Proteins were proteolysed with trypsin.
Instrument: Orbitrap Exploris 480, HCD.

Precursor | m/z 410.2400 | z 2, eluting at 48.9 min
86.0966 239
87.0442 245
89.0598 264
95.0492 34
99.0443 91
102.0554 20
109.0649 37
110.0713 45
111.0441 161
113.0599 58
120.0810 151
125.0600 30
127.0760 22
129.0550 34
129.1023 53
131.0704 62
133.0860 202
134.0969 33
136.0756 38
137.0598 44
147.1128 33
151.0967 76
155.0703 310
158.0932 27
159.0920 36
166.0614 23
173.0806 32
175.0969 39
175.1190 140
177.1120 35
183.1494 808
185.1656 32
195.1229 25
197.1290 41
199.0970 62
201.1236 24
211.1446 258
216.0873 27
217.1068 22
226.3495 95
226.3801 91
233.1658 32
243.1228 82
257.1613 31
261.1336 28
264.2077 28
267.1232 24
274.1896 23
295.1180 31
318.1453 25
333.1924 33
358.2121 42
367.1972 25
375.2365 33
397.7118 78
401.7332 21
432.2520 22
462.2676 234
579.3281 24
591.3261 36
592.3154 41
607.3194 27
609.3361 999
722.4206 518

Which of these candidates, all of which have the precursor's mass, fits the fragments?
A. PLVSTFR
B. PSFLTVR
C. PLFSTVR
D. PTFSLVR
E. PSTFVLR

C, PLFSTVR.

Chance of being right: 0.99
Marked peaks:
y5: 609.3361
a2: 183.1494
y6: 722.4206
b2: 211.1446
imm. L/I: 86.0966
y4: 462.2676
imm. F: 120.0810
y1: 175.1190
b3: 358.2121
y5-NH3: 592.3154
y5-H2O: 591.3261
y3: 375.2365
y2-NH3: 257.1613
y1-NH3: 158.0932
int. TV: 201.1236
y2: 274.1896